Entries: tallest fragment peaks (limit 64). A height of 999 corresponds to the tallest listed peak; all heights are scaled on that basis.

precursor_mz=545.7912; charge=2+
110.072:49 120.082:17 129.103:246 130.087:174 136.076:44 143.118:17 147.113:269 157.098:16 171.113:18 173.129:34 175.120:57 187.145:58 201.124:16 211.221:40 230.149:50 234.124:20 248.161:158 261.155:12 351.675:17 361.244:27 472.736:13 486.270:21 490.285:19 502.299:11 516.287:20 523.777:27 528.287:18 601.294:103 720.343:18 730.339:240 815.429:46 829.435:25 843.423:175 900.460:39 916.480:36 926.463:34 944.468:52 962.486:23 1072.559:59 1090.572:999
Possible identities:
- TLRDDELTK (0.99)
PTMs: none | Calculated monoisotopic mass: 1089.5666 Da | Precursor mass error: +1.1 ppm | Explained intensity: 83% | Bond coverage: 6 of 8 | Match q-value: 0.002 | Protein match: Phosphoserine aminotransferase (serC, P80862) | Protein positions: 300-308 | Precursor neutral mass: 1089.568 Da
Labelled peaks: [(1090.57, "precursor"), (147.11, "y1"), (129.10, "y1-H2O"), (730.34, "b6"), (843.42, "b7"), (130.09, "y1-NH3"), (248.16, "y2"), (601.29, "b5"), (187.15, "a2"), (944.47, "b8"), (230.15, "y2-H2O"), (815.43, "a7"), (916.48, "a8"), (926.46, "b8-H2O"), (361.24, "y3"), (486.27, "b4"), (490.29, "y4"), (720.34, "y6"), (472.74, "b8²⁺")]

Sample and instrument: Sample species: Bacillus subtilis subsp. subtilis str. 168. Experimental condition: strain: 168. The protease here was trypsin. Tandem mass spectra were obtained on Q Exactive.